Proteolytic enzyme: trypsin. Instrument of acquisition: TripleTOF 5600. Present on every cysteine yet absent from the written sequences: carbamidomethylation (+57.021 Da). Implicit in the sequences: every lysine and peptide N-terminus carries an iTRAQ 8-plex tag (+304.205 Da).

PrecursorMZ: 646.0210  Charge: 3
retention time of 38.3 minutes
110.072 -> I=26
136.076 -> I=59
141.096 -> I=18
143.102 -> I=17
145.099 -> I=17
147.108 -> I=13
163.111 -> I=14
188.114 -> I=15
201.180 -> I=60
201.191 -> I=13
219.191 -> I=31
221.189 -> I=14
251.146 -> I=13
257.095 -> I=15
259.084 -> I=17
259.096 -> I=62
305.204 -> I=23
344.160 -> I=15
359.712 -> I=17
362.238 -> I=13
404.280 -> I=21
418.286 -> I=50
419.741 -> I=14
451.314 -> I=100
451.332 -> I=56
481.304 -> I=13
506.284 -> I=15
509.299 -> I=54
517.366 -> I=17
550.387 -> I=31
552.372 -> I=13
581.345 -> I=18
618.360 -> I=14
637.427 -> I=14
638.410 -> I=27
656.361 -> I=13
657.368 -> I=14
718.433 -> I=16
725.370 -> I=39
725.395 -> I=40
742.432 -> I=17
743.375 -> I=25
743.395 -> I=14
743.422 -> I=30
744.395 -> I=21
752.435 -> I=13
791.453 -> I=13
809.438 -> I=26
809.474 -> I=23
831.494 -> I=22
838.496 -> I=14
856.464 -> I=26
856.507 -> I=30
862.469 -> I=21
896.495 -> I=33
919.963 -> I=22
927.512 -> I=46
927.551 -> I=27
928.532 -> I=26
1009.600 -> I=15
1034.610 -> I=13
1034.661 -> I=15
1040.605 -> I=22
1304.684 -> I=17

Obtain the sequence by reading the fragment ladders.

The precursor at m/z 646.0210, charge 3+, has a neutral mass of 1935.041 Da.

y-ion ladder, read starting at the C-terminus, from H2O plus a proton (19.018):
y1 451.314: +432.296 = K(+304.21)
y2 550.387: +99.073 = V
y3 637.427: +87.040 = S
y4 752.435: +115.008 = tentatively D
y5 809.474: +57.039 = G
y6 896.495: +87.021 = S
From the last y ion to the whole peptide (MH+): 1039.55 = a stretch that the mass alone does not identify

Starting from a proton (1.007), the b series reads from the N-terminus:
b1 362.238: +361.231 = G with the terminal +304.21
b2 509.299: +147.061 = F
b3 656.361: +147.062 = F
b4 743.395: +87.034 = S
b6 927.512: +184.117 = tentatively A + L/I, order unknown
b7 1040.605: +113.093 = L/I

From these steps alone: GFFS[184.117]LSG[115.008]SVK. L = Leu or Ile.

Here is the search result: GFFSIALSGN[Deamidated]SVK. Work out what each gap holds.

IA accounts for the 184.117 gap (calc. 184.121).
N[Deamidated] accounts for the 115.008 gap (calc. 115.027).
The whole peptide comes to 1935.093 Da, against 1935.041 measured.

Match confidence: 98%
Ions assigned: 451.314 -> y(1) | 550.387 -> y(2) | 637.427 -> y(3) | 752.435 -> y(4) | 809.474 -> y(5) | 896.495 -> y(6) | 1009.600 -> y(7) | 362.238 -> b(1) | 509.299 -> b(2) | 656.361 -> b(3) | 743.395 -> b(4) | 856.507 -> b(5) | 927.512 -> b(6) | 1040.605 -> b(7) | 791.453 -> y(5)-18 | 725.395 -> b(4)-18 | 838.496 -> b(5)-18 | 481.304 -> a(2)